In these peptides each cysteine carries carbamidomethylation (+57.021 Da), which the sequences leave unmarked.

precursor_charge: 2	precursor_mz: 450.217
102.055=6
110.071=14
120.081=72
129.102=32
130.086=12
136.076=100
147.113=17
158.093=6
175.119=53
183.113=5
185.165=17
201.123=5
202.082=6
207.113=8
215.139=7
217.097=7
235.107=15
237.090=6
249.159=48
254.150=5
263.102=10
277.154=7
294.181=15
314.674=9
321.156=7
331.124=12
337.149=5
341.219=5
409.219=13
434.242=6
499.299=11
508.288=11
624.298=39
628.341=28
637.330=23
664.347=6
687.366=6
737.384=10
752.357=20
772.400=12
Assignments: y1 175.119, y3 409.219, y4 508.288, y5 637.330, y6 752.357, b2 263.102, y1-NH3 158.093, a2 235.107, imm. E 102.055, imm. F 120.081, imm. Y 136.076
Suggested sequence: FDEVYAR
Chance of being right: 99%
Mods: none | Molecular formula: C41H58N10O13 | Intensity explained: 47% | Cleavages seen: 5 of 6 | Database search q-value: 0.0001 | From protein: Ectonucleoside triphosphate diphosphohydrolase 3 (ENTPD3, O75355) | Precursor neutral mass: 898.419 Da | Order not fixed by the main ion series: Y5-A6

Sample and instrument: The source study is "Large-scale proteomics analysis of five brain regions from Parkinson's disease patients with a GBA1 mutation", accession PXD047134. The sample derives from Homo sapiens. The peptides result from digestion with trypsin. Instrument = Q Exactive HF; fragmentation = HCD.